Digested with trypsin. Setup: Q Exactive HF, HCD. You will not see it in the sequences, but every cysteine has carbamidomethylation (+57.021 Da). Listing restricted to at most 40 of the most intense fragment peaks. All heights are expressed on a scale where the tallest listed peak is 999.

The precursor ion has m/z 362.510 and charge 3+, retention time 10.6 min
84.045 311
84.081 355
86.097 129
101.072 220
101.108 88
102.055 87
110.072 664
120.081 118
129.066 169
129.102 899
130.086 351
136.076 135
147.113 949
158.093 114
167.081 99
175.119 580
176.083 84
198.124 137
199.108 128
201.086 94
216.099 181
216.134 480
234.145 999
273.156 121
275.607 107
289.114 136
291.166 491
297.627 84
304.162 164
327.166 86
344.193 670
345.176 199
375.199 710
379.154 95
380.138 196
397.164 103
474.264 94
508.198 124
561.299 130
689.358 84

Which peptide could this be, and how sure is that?
1) QMHQSVAER, probability 0.99

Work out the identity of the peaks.
84.05: immonium E-H2O; 101.07: a_1; 102.06: immonium E; 110.07: immonium H; 158.09: y_1-NH3; 175.12: y_1; 297.63: b_5-H2O²⁺; 304.16: y_2; 345.18: y_6²⁺; 375.20: y_3; 379.15: b_3-H2O; 380.14: b_3-NH3; 397.16: b_3; 474.26: y_4; 508.20: b_4-NH3; 561.30: y_5; 689.36: y_6

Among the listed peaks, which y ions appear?
y1, y2, y3, y4, y5 and y6.

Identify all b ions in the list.
b3.

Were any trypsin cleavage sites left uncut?
None present.